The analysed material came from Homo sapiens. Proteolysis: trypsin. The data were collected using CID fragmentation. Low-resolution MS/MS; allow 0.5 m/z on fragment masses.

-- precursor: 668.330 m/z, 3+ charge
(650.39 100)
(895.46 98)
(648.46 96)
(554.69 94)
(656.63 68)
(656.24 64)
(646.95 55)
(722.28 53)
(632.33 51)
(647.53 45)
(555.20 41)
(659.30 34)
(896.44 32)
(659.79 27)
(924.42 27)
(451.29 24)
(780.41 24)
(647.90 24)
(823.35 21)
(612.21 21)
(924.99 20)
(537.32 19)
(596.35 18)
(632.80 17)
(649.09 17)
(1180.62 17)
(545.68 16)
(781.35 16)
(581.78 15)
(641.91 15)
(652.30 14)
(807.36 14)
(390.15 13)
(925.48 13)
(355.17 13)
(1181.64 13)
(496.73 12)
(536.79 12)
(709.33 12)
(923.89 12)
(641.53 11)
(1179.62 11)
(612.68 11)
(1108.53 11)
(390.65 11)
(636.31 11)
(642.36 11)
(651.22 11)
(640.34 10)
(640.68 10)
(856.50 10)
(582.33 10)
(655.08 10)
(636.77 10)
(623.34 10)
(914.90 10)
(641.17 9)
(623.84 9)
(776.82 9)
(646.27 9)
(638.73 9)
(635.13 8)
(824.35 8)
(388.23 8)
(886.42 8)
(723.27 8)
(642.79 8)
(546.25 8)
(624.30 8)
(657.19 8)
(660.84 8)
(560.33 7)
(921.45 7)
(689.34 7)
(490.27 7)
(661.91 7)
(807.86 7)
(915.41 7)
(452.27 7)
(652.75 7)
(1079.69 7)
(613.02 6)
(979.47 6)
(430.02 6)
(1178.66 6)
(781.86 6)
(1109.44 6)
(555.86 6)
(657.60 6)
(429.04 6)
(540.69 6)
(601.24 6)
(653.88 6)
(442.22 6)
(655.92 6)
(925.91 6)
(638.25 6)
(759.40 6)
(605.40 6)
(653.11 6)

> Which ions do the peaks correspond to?
390.15: y4
537.32: y5
722.28: y7
823.35: y8
924.42: y9
1108.53: y11
554.69: y11^2
612.21: y12^2
647.53: y13^2
596.35: b3
709.33: b4
780.41: b5
895.46: b6
1079.69: b8
1180.62: b9
641.53: b10^2
807.36: b13^2
914.90: b16^2
632.33: b10-H2O^2
723.27: y7 isotope
824.35: y8 isotope
896.44: b6 isotope
1109.44: y11 isotope
1181.64: b9 isotope

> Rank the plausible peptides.
[TMTpro]-AYGLADPSTTGQM[Oxidation]SGAR
Confidence: 0.99

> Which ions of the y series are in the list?
y4, y5, y7, y8, y9, y11, y12 and y13.

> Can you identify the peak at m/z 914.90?
The peak at m/z 914.90 comes from b16^2, that is, the first 16 residues (AYGLADPSTTGQMSGA), charge 2+.

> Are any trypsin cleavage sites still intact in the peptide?
There are none.

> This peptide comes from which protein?
Nuclear receptor coactivator 3 (NCOA3, Q9Y6Q9), residues 416 to 432.